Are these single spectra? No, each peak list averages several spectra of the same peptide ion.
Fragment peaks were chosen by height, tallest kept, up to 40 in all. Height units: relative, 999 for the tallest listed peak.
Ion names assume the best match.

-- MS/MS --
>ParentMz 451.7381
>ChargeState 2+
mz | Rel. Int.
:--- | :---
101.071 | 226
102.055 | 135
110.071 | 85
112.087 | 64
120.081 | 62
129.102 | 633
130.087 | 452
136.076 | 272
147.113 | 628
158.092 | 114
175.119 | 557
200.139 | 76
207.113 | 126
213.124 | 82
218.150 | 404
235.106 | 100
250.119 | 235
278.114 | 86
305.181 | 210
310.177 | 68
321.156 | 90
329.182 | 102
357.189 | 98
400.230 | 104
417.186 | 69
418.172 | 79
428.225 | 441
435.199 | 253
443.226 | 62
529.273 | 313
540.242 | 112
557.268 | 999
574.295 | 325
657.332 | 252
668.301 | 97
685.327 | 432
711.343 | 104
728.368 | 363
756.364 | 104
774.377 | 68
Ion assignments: y(1) +K = 147.113 | y(2) +A = 218.150 | b(3) +REA = 357.189 | b(4) +A = 428.225 | b(5) +E = 557.268 | b(6) +Q = 685.327 | b(7) +A = 756.364 | y(1)-H2O = 129.102 | y(1)-NH3 = 130.087 | y(2)-H2O = 200.139 | b(5)-NH3 = 540.242 | b(6)-NH3 = 668.301 | a(4) = 400.230 | a(5) = 529.273 | a(6) = 657.332 | a(7) = 728.368 | prec-NH3++ = 443.226 | imm(Q) = 101.071 | imm(E) = 102.055 | imm(R-NH3) = 112.087
Potential peptides:
* REAAEQAK - confident
Mods: none
Theoretical neutral mass: 901.4617 Da
Source protein: Translation initiation factor IF-2 (infB, P0A705)
Residues whose order the peaks leave open: R1-A3

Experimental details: Biological source: Escherichia coli. The fragmentation method was HCD.